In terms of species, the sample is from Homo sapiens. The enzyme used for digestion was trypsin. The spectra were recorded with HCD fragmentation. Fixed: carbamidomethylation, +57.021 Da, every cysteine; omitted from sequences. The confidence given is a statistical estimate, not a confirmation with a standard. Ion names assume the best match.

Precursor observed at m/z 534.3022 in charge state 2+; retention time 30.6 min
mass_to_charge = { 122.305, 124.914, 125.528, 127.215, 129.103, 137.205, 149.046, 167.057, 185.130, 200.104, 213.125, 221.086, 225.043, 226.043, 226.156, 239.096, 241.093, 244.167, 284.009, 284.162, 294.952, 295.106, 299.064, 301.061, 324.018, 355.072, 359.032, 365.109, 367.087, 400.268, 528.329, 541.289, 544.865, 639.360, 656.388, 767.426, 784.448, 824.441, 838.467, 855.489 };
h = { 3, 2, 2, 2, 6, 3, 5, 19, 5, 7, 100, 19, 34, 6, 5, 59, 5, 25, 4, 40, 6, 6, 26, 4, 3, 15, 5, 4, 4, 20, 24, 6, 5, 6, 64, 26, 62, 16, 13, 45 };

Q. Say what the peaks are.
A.
244.167  y2
400.268  y3
528.329  y4
656.388  y5
784.448  y6
855.489  y7
213.125  b2
284.162  b3
824.441  b7
129.103  y1-H2O
226.156  y2-H2O
639.360  y5-NH3
767.426  y6-NH3
185.130  a2
200.104  internal-AQ
541.289  internal-QQQR

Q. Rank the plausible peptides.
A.
* (+42.01)-GLAQQQRPK [very strong, 99%]

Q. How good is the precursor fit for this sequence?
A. That is an error of +1.4 ppm, since the calculated m/z is 534.3014.

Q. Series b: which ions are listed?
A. b2, b3 and b7.

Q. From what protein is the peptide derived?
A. Cyclin-A2 (CCNA2, P20248), residues 60 to 68.

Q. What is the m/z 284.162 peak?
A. m/z 284.162 corresponds to b3, i.e. the first 3 residues (GLA), charge 1+.